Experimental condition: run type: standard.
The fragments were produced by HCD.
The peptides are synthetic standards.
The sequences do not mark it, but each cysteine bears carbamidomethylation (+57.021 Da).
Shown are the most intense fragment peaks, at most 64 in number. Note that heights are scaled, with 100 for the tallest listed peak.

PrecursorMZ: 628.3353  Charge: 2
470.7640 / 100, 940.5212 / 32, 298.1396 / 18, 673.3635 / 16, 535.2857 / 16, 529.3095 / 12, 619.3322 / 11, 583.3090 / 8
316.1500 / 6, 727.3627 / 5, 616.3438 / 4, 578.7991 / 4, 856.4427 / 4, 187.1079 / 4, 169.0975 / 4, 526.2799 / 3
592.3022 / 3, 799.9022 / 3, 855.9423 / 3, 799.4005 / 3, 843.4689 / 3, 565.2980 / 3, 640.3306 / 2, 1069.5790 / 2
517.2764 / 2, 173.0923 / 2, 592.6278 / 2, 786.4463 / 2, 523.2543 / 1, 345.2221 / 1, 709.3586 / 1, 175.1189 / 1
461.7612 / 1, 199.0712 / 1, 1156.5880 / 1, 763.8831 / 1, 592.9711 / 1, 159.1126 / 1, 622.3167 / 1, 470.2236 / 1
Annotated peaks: 175.1189 = y1 +R, 345.2221 = y3 +GL, 529.3095 = y5 +PS, 616.3438 = y6 +S, 673.3635 = y7 +G, 786.4463 = y8 +L, 843.4689 = y9 +G, 940.5212 = y10 +P, 470.7640 = y10²⁺, 535.2857 = y11²⁺ +E, 1156.5880 = y12 +S, 578.7991 = y12²⁺, 187.1079 = b2 +VS, 316.1500 = b3 +E, 470.2236 = b5 +PG, 583.3090 = b6 +L, 640.3306 = b7 +G, 727.3627 = b8 +S, 461.7612 = y10-H2O²⁺, 526.2799 = y11-H2O²⁺, 169.0975 = b2-H2O, 298.1396 = b3-H2O, 565.2980 = b6-H2O, 622.3167 = b7-H2O, 709.3586 = b8-H2O, 159.1126 = a2, 619.3322 = p-H2O²⁺
Peptide candidates:
- VSEPGLGSPSGLR (prob. 0.99)
Molecular formula: C53H90N16O19; Monoisotopic mass: 1254.6568 Da; Share of listed intensity explained: 90%; Bonds covered: 10 of 12